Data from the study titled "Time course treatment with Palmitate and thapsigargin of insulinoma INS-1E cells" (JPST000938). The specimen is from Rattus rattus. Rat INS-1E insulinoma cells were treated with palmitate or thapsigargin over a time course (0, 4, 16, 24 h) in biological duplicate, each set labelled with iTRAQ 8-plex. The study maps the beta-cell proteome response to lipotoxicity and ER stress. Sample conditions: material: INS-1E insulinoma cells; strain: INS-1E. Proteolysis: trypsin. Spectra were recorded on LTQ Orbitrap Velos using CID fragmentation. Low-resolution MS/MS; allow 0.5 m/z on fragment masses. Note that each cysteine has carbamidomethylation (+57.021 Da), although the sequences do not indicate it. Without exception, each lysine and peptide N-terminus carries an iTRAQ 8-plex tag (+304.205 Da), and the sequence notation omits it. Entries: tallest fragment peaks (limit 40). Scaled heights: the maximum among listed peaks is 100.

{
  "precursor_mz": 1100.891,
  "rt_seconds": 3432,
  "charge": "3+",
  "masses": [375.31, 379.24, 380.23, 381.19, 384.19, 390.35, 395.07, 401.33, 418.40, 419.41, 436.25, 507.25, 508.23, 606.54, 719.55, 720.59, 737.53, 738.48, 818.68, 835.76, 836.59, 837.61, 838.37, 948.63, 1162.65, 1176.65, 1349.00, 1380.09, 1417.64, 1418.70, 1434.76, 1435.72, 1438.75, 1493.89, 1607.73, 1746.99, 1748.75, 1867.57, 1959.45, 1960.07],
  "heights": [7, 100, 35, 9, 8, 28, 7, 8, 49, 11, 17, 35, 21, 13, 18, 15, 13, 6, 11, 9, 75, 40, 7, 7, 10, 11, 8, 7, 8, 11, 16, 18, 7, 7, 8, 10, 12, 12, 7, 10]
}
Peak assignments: y3 +FGR 379.24 | y4 +G 436.25 | y5 +A 507.25 | y6 +V 606.54 | y8 +VL 818.68 | y11 +NDE 1176.65 | y13 +EE 1434.76 | b1 +I 418.40 | b4 +TAF 737.53 | b5 +V 836.59 | b8 +PND 1162.65 | y13-NH3 1417.64 | a1 390.35 | y7 or b4-H2O 719.55 | y3 13C 380.23 | b1 13C 419.41 | b4 13C 738.48 | b5 13C 837.61
Proposed peptide: ITAFVPNDGCLNFIEENDEVLVAGFGR
Confidence: 0.99
Cleavages seen: 11 of 26; Neutral mass: 3299.651 Da